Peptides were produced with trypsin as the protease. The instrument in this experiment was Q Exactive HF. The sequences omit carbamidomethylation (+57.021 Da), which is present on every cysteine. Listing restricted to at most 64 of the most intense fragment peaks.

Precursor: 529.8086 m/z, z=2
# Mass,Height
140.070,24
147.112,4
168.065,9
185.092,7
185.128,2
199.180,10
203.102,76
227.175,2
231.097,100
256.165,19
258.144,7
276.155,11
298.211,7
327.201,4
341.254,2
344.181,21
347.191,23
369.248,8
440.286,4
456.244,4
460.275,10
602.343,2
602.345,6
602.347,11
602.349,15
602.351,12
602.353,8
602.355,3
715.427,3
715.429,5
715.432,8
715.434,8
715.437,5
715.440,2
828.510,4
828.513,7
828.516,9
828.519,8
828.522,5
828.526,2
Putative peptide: TELIAAIAEK 0.99
Mods: none
Intensity explained: 70%
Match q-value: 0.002
Neutral mass: 1057.603 Da
Peak annotations: 231.097 is b2, 203.102 is a2, 347.191 is y3, 344.181 is b3, 256.165 is internal-IAA, 602.351 is y6, 276.155 is y2, 199.180 is internal-LI-28, 460.275 is y4, 369.248 is internal-LIAA, 715.434 is y7, 828.519 is y8, 298.211 is internal-LIA, 258.144 is y2-18, 147.112 is y1, 327.201 is internal-AAIA, 227.175 is internal-LI, 185.128 is internal-IA